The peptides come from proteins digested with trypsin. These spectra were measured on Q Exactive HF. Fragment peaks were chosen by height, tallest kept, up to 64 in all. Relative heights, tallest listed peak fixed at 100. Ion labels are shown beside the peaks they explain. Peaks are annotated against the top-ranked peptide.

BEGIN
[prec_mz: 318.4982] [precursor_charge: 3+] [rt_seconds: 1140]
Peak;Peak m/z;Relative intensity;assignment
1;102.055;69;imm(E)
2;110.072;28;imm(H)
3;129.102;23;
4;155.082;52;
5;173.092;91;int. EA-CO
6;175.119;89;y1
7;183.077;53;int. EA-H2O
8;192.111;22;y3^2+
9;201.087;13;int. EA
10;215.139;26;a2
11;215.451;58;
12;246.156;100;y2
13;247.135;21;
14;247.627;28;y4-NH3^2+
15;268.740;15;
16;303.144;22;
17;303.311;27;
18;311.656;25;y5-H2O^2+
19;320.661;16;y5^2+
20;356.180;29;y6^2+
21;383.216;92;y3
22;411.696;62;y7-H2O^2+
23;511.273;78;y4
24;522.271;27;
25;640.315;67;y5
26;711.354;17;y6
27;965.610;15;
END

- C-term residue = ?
  R, that is, arginine.

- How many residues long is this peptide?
  The peptide is 8 residues long.

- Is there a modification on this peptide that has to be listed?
  None.

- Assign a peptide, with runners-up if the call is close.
  IEAEQHAR 0.99

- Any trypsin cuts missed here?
  None present.

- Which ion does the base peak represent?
  m/z 246.156 is identified as y2, representing the last 2 residues (AR), charge 1+.

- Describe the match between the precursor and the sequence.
  The theoretical m/z is 318.4982, which gives an error of +0.1 ppm.

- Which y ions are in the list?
  y1, y2, y3, y4, y5 and y6.